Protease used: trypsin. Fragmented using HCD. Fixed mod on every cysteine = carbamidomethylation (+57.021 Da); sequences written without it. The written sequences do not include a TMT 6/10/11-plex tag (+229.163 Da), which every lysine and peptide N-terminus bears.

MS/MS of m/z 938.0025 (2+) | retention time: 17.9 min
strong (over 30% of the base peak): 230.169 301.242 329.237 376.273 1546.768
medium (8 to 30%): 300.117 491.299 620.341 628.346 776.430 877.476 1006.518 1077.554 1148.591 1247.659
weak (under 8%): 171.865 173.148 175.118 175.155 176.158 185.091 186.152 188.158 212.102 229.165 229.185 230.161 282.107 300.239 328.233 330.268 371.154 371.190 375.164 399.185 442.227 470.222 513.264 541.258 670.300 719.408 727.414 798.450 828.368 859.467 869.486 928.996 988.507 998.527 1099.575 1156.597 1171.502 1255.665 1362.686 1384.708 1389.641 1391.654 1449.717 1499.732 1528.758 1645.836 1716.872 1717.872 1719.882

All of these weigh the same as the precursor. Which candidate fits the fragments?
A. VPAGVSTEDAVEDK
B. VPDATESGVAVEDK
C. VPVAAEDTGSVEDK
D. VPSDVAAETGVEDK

D fits best.

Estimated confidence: 0.99
Peak labels:
y1: 376.273
y2: 491.299
y3: 620.341
y4: 719.408
y5: 776.430
y6: 877.476
y7: 1006.518
y8: 1077.554
y9: 1148.591
y10: 1247.659
y11: 1362.686
y12: 1449.717
y13: 1546.768
b1: 329.237
b4: 628.346
b5: 727.414
b6: 798.450
b7: 869.486
b8: 998.527
b9: 1099.575
b10: 1156.597
b11: 1255.665
b12: 1384.708
b13: 1499.732
y6-H2O: 859.467
y7-H2O: 988.507
y13-H2O: 1528.758
a1: 301.242
prec-H2O^2: 928.996
int(PS): 185.091
int(PSD-H2O): 282.107
int(PSD): 300.117
int(VAAE): 371.190
int(PSDV): 399.185
int(PSDVA): 470.222
int(PSDVAA): 541.258
whole tag: 230.169